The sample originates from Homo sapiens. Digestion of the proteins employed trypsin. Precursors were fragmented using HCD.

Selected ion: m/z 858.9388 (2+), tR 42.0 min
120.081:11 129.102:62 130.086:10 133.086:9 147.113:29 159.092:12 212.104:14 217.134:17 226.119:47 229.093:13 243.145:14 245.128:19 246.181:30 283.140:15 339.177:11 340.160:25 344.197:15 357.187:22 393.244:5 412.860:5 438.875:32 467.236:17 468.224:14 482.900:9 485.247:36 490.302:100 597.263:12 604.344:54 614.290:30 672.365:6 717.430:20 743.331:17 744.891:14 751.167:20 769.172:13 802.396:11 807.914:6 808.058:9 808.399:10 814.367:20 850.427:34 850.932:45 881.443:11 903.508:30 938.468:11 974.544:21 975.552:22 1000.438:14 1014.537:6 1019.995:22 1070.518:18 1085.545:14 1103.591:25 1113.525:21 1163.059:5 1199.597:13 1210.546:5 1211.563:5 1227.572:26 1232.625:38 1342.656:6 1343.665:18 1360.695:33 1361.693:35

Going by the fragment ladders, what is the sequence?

The 2+ precursor at m/z 858.9388 corresponds to a neutral mass of 1715.863 Da.

The y ladder begins at 19.018 (water plus a proton) and is read from the C-terminus:
y1 147.113: +128.095 = K
y2 246.181: +99.068 = V
y3 393.244: +147.063 = F
y4 490.302: +97.058 = P
y5 604.344: +114.042 = N
y6 717.430: +113.086 = L/I
y7 903.508: +186.078 = W
y8 974.544: +71.036 = A
y9 1103.591: +129.047 = E
y10 1232.625: +129.034 = E
y11 1360.695: +128.070 = Q
Last y ion to whole peptide (MH+): 356.18 = a stretch of undetermined residues

b ions read from the N-terminal end; the starting point is a proton (1.007):
b 229.093: +228.086 = a gap that could be M + P, or N + N
b 357.187: +128.094 = K
b 485.247: +128.060 = Q
b 614.290: +129.043 = E
b 743.331: +129.041 = E
b 814.367: +71.036 = A
b 1000.438: +186.071 = W
b 1113.525: +113.087 = L/I
b 1227.572: +114.047 = N

Partial sequence: <gap 228.086>KQEEAWLNPFVK. Leu and Ile weigh the same, so both are written L.

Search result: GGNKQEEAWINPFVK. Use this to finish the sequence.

228.086 Da is GGN, whose residues add up to 228.086.
Peptide mass: 1715.863 Da (calculated).

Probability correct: 99%
Ion assignments: 490.302 = y4+; 129.102 = y1-H2O+; 604.344 = y5+; 850.932 = p-NH3++ isotope; 1232.625 = y10+; 485.247 = b5+; 1361.693 = y11+ isotope; 850.427 = p-NH3++; 1360.695 = y11+; 614.290 = b6+; 903.508 = y7+; 246.181 = y2+; 147.113 = y1+; 1227.572 = b11+; 340.160 = b4-NH3+; 1103.591 = y9+; 357.187 = b4+; 975.552 = y8+ isotope; 1113.525 = b10+; 974.544 = y8+; 717.430 = y6+; 814.367 = b8+; 245.128 = internal PF; 1343.665 = y11-NH3+; 743.331 = b7+; 217.134 = internal PF-CO; 467.236 = b5-H2O+; 344.197 = internal PFV; 468.224 = b5-NH3+; 212.104 = internal NP; 243.145 = internal NK; 1000.438 = b9+; 744.891 = y12++; 229.093 = b3+; 159.092 = immonium W; 597.263 = b6-NH3+; 339.177 = b4-H2O+; 120.081 = immonium F; 130.086 = y1-NH3+; 1342.656 = y11-H2O+; 1210.546 = b11-NH3+; 393.244 = y3+